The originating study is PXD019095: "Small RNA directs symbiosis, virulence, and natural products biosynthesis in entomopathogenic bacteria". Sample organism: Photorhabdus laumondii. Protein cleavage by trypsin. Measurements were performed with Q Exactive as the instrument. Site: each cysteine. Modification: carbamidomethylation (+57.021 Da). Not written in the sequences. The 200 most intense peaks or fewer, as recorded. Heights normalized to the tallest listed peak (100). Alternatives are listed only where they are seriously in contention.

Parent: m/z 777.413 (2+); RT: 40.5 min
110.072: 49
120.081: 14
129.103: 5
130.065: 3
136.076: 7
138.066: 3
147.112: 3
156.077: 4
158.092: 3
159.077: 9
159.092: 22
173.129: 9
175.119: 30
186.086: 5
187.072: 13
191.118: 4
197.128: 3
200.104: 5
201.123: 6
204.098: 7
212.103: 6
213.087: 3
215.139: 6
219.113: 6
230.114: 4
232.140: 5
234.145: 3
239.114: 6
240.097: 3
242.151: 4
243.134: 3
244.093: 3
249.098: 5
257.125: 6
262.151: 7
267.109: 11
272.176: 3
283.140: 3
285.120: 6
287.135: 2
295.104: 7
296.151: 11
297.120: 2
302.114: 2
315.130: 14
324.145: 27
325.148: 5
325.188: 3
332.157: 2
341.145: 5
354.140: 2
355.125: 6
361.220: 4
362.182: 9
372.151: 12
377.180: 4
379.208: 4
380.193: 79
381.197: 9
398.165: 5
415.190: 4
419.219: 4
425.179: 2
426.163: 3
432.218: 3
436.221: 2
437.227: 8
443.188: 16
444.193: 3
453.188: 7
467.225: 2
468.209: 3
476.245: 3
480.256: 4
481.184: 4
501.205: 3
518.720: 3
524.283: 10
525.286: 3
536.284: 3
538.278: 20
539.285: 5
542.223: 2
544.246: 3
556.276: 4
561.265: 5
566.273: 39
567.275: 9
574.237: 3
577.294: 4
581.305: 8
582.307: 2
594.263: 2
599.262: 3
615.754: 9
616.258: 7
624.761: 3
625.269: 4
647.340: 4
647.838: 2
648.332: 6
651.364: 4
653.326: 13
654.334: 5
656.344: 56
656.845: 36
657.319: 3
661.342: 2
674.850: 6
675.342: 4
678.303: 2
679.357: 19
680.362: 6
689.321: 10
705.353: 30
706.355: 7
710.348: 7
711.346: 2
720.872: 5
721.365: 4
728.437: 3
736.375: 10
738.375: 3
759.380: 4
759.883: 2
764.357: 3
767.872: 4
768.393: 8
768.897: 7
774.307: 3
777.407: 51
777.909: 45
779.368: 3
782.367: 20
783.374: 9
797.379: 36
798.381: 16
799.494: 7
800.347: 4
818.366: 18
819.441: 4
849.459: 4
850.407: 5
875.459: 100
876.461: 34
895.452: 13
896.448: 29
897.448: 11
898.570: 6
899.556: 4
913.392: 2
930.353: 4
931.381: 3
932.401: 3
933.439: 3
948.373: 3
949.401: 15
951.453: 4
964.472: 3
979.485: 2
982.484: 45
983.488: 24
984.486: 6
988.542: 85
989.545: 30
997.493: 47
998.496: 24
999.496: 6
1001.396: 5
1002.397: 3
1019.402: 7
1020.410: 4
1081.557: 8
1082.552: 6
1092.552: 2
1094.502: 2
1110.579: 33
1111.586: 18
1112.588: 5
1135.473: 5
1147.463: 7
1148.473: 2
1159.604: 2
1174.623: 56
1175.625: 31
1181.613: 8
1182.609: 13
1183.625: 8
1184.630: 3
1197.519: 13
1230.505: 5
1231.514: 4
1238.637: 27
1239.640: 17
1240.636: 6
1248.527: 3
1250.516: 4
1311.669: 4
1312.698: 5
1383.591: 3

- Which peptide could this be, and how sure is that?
  IEHWIGLGATVSDR (confidence 0.90)

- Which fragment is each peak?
  875.459	y9
988.542	y10
380.193	b3
1174.623	y11
656.344	y12^2+
777.407	p^2+
110.072	imm(H)
777.909	p^2+ 13C
566.273	b4
656.845	y12^2+ 13C
876.461	y9 13C
1175.625	y11 13C
989.545	y10 13C
705.353	y7
175.119	y1
324.145	internal-HW
159.092	imm(W)
538.278	a4
679.357	b5
296.151	internal-HW-CO
267.109	internal-EH
736.375	b6
567.275	b4 13C
362.182	b3-H2O
381.197	b3 13C
173.129	internal-TV-CO
437.227	internal-HWI
706.355	y7 13C
453.188	internal-EHW
212.103	internal-GAT-H2O
680.362	b5 13C
239.114	internal-EH-CO
201.123	internal-TV
648.332	y6
215.139	a2
720.872	y13^2+
539.285	a4 13C
249.098	internal-EH-H2O
325.148	internal-HW 13C
721.365	y13^2+ 13C
651.364	a5
577.294	y5
242.151	internal-LGA
849.459	b7
647.340	y12-H2O^2+
377.180	y3
230.114	internal-GAT
480.256	b9-H2O^2+
243.134	b2
476.245	y4
158.092	y1-NH3
647.838	y12-H2O^2+ 13C
661.342	b5-H2O
Probably mixed in: IGEVHDGAATMDWMEQEQER [z=3] - y3 432.218, b5 536.284, y4 561.265, y5 689.321, b8 779.368, y6 818.366, b9 850.407, y7 949.401, b10 951.453, y8 1135.473, b12 1197.519, y9 1250.516, b13 1383.591